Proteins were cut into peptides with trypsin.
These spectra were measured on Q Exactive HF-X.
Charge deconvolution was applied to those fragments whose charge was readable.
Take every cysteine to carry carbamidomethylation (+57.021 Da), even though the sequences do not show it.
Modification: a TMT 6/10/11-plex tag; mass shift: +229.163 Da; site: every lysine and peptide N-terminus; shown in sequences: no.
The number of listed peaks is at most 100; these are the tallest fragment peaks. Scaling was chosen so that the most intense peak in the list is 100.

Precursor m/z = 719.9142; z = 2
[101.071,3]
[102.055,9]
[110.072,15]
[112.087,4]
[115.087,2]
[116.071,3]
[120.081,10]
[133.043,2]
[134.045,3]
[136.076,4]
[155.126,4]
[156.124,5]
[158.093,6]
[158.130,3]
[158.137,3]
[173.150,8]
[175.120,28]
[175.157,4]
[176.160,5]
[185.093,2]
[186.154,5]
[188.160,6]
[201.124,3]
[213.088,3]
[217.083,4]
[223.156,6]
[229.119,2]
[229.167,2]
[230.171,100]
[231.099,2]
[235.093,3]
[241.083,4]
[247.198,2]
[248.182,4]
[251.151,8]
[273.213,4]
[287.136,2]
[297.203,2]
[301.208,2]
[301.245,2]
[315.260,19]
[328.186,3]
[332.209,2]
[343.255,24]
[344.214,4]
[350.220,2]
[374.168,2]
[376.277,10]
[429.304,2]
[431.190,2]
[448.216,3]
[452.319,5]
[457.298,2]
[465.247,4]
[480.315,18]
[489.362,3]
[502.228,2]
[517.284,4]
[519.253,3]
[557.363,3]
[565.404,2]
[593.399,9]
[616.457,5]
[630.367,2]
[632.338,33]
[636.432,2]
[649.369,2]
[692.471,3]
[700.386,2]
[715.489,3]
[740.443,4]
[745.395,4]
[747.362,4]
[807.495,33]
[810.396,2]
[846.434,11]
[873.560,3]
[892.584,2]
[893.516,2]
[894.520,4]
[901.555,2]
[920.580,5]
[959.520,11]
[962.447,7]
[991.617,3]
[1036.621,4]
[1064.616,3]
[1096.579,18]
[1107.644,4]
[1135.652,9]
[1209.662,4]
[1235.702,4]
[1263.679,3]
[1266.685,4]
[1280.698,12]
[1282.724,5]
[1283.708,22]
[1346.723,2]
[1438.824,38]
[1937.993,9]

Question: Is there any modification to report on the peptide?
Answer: The answer is no.

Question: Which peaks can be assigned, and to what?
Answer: 102.055 Imm-E, 110.072 Imm-H, 112.087 Imm-R-17, 158.093 y1-17, 175.120 y1, 230.171 whole tag, 287.136 y2-17, 315.260 a1, 328.186 internal-LVD, 343.255 b1, 350.220 internal-HLV, 374.168 y3-17, 431.190 y4-17, 448.216 y4, 452.319 a2, 465.247 internal-HLVD, 480.315 b2, 502.228 y5-17, 519.253 y5, 565.404 a3, 593.399 b3, 632.338 y6, 692.471 b4, 747.362 y7, 807.495 b5, 846.434 y8, 892.584 a6, 920.580 b6, 959.520 y9, 991.617 b7, 1096.579 y10, 1438.824 p

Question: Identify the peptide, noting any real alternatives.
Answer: LHLVDLAGSER
Assignment confidence: 0.85
Alternative assignments: IHLVDLAGSER (0.10)

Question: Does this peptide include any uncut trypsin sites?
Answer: Missed sites: 0.

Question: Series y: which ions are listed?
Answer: y1, y4, y5, y6, y7, y8, y9 and y10.